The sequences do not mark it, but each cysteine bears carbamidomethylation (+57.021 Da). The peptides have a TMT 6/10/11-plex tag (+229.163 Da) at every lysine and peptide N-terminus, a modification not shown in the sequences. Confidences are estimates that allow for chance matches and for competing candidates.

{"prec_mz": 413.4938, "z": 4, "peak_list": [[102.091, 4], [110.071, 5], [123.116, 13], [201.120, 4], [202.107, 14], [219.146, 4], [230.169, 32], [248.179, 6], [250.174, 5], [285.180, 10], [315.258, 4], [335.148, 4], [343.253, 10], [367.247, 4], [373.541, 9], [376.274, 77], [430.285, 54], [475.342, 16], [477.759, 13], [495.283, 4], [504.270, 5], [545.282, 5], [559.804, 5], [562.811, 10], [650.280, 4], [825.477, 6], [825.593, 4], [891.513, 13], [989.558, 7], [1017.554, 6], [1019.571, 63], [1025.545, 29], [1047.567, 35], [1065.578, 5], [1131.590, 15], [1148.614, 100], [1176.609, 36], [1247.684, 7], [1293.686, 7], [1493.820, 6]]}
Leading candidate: LSPVALAQEVK with a calcium ion in place of two protons (+37.947 Da) (unlocalised)
Reliability: highly likely, 90%
Source protein: Dynactin subunit 2 (NEMVEDRAFT_v1g242304, A7S251)
Species: Nematostella vectensis
Precursor neutral mass: 1649.946 Da
Fragment matches: cleaved tag 230.169, a1 315.258, b1 343.253, y1 376.274, b2 430.285, y2 475.342, y6++ 477.759, y7-H2O++ 504.270, y8++ 562.811, y7 1025.545, a9 1148.614, b9 1176.609

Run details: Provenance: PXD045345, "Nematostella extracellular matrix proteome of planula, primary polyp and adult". Organism: Nematostella vectensis. The sample: material: decellularized mesoglea (extracellular matrix). Proteins were proteolysed with trypsin. The experiment used Q Exactive as its mass spectrometer.